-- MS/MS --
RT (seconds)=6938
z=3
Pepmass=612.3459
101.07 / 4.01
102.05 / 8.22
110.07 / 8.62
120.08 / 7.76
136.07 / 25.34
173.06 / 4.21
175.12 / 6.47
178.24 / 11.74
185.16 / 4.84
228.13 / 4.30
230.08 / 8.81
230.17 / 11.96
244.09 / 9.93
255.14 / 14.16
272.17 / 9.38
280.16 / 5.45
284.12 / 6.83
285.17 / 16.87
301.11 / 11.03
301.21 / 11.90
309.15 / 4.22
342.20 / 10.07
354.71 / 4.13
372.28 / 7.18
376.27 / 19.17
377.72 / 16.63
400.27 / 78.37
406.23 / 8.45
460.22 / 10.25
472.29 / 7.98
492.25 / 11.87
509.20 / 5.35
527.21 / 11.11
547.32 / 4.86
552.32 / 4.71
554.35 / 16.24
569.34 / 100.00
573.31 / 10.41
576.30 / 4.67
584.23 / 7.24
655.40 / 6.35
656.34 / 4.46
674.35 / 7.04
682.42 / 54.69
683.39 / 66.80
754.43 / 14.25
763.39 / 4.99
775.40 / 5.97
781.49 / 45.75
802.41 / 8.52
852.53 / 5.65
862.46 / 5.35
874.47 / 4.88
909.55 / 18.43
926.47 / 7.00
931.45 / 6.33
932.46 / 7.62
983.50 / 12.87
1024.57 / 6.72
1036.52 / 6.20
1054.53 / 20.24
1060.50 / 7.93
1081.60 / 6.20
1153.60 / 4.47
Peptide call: (+229.16)-AVPGEAGDGAVLPSLPR
Assignment confidence: 0.99
Modified residues: a TMT 6/10/11-plex tag on the N-terminus
Formula: C78[13C]4H136N21[15N]O25
Calculated monoisotopic mass: 1834.0152 Da
Intensity explained: 72%
Cleavages seen: 14 of 16
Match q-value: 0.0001
Marked peaks: 175.12 -> y1, 272.17 -> y2, 472.29 -> y4, 569.34 -> y5, 285.17 -> y5(2+), 682.42 -> y6, 781.49 -> y7, 852.53 -> y8, 909.55 -> y9, 1024.57 -> y10, 1081.60 -> y11, 301.21 -> b1, 400.27 -> b2, 554.35 -> b4, 683.39 -> b5, 754.43 -> b6, 926.47 -> b8, 983.50 -> b9, 1054.53 -> b10, 1153.60 -> b11, 255.14 -> y2-NH3, 228.13 -> y4-NH3(2+), 552.32 -> y5-NH3, 1036.52 -> b10-H2O, 372.28 -> a2, 655.40 -> a5, 173.06 -> internal GD, 230.08 -> internal GDG, 244.09 -> internal AGD, 284.12 -> internal PGE, 301.11 -> internal AGDG, 527.21 -> internal PGEAGD, 102.05 -> immonium E, 230.17 -> tag ion

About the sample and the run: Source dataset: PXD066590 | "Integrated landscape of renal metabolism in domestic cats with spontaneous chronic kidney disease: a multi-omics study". The biological source of the sample is Felis catus. Experimental condition: material: kidney cortex. Protease for the digest: trypsin. Instrument of acquisition: Orbitrap Fusion Lumos.